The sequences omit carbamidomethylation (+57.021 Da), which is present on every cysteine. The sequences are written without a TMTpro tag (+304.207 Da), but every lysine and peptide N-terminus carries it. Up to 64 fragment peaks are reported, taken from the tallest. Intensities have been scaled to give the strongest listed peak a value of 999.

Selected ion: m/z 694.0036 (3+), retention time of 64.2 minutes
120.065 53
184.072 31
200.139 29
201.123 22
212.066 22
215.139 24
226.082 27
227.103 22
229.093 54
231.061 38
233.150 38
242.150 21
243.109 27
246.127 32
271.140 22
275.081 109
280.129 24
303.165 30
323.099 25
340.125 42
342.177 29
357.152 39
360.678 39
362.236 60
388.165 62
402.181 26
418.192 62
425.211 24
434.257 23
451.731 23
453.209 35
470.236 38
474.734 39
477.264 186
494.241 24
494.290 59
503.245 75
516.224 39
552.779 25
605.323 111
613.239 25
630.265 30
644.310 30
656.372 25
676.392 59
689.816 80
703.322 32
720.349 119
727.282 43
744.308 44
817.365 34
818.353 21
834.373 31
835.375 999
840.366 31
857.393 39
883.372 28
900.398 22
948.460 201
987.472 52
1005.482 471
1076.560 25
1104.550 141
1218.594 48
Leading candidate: GDQDDLGVNCLQNNLT, firm
PTMs: only the fixed ones
Formula: C78[13C]7H139N23[15N]2O33S
Mass error: +1.3 ppm
Bonds covered: 11 of 15
Neutral mass: 2078.989 Da
Residues whose order the peaks leave open: C10-N14
Marked peaks: 120.07 (y1); 215.14 (y2-H2O); 229.09 (internal NN); 231.06 (internal DD); 233.15 (y2); 242.15 (internal LQ); 243.11 (internal QN); 271.14 (internal GVN); 275.08 (internal NC); 342.18 (internal NNL); 357.15 (internal QNN); 362.24 (b1); 388.17 (internal NCL); 402.18 (internal CLQ); 470.24 (internal LQNN); 477.26 (b2); 516.22 (internal NCLQ); 605.32 (b3); 703.32 (b4-NH3); 720.35 (b4); 817.37 (b5-H2O); 818.35 (b5-NH3); 835.38 (b5); 948.46 (b6); 987.47 (b7-H2O); 1005.48 (b7); 1076.56 (a8); 1104.55 (b8); 1218.59 (b9)

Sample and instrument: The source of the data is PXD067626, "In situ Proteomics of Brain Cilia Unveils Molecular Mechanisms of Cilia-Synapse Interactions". The sample analysed here came from Mus musculus. Proximity biotinylation with an Arl13b-TurboID knock-in mouse was used to map the proteome of primary cilia in brain and compare it with kidney cilia. Streptavidin-enriched biotinylated proteins from TurboID and control tissues were quantified by multiplexed TMTpro proteomics after high-pH fractionation. Sample details: extract: streptavidin-enriched biotinylated proteins; fraction: fraction 2. Proteins were proteolysed with trypsin. Fragmentation used: HCD.